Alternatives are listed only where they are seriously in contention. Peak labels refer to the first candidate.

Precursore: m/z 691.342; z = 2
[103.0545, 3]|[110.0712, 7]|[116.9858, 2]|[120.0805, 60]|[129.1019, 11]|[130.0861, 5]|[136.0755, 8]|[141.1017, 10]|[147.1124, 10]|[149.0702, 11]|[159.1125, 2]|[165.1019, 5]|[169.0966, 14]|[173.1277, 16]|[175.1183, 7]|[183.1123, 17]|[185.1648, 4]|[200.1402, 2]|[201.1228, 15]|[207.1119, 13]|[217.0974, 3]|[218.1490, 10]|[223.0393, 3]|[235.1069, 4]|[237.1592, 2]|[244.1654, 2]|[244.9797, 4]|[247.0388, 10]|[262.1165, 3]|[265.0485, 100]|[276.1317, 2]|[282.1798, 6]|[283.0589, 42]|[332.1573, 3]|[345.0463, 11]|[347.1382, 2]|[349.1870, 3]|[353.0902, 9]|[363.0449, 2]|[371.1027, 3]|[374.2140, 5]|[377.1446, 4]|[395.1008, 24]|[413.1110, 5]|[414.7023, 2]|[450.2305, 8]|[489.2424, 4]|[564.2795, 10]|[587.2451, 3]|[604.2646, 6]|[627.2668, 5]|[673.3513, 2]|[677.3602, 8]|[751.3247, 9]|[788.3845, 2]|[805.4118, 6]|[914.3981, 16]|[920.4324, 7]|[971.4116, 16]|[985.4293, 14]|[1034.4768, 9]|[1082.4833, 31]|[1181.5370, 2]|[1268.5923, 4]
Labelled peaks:
m/z 120.0805: Imm-F
m/z 1082.4833: y9
m/z 183.1123: b2-H2O
m/z 914.3981: y7
m/z 173.1277: a2
m/z 201.1228: b2
m/z 985.4293: y8
m/z 751.3247: y6
m/z 136.0755: Imm-Y
m/z 175.1183: y1
m/z 604.2646: y5
m/z 282.1798: b3-H2O
m/z 374.2140: y3
m/z 489.2424: y4
m/z 332.1573: int PAY
m/z 587.2451: y5-NH3
m/z 1181.5370: y10
Putative peptide: VTVPAYFDDAQR [near certain, 99%]
Backbone bonds with an ion: 9 of 11
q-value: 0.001
Measured neutral mass: 1380.669 Da
Cleavage: one end was not made by the enzyme
Order not fixed by the main ion series: V1-T2, A10-Q11

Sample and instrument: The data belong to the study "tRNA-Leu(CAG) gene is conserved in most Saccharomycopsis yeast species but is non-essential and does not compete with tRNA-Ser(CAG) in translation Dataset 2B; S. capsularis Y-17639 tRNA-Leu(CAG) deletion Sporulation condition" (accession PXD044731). Biological source: Saccharomycopsis capsularis. Conditions of this sample: strain: NRRL Y-17639; genotype: tRNA-Leu(CAG) deletion; material: cells; treatment: sporulation condition; medium: YM agar; time: 24 days at 25 °C. Protease for the digest: trypsin. Acquisition instrument: Q Exactive. These are deconvoluted peaks, so an ion of higher charge, the precursor included, can appear at its 1+ m/z.